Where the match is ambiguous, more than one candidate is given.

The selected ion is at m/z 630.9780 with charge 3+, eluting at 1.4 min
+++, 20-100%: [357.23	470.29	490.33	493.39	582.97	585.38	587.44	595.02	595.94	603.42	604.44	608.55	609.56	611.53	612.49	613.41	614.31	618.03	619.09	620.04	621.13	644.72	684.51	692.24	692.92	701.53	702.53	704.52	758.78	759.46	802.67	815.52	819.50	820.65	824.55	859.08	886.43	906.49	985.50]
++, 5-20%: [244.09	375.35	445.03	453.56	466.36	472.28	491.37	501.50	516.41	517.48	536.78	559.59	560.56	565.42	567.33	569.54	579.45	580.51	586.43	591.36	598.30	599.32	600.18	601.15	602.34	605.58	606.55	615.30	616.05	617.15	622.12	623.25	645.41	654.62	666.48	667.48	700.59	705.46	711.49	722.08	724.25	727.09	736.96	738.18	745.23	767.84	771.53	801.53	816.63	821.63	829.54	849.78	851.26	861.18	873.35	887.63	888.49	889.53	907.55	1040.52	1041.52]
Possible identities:
1. NELLDVSDVSDTIN[Deamidated]SIR 0.98
PTMs: deamidation on N14; Monoisotopic mass: 1889.9218 Da; Error: -5.1 ppm; Share of listed intensity explained: 32%; Bonds covered: 14 of 16; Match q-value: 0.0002; Observed mass: 1889.912 Da; Order not shown by the fragments: N1-E2, D5-V6
Identified fragments:
y4 490.33
b13++ 701.53
y5 603.42
b6 684.51
y8 906.49
y15++ 824.55
b8 886.43
b16++ 859.08
y7 819.50
b9++ 493.39
y6 704.52
b4 470.29
b3 357.23
b9 985.50
b15++ 802.67
b2 244.09
b10++ 536.78
y3 375.35
y4 isotope 491.37
b5-H2O 567.33
y8 isotope 907.55
y13++ 711.49
y4-H2O 472.28
y6 isotope 705.46
b7 771.53

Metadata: The digestion used trypsin. Spectrometer: LTQ Orbitrap Velos. Expect fragment mass errors of up to 0.5 m/z.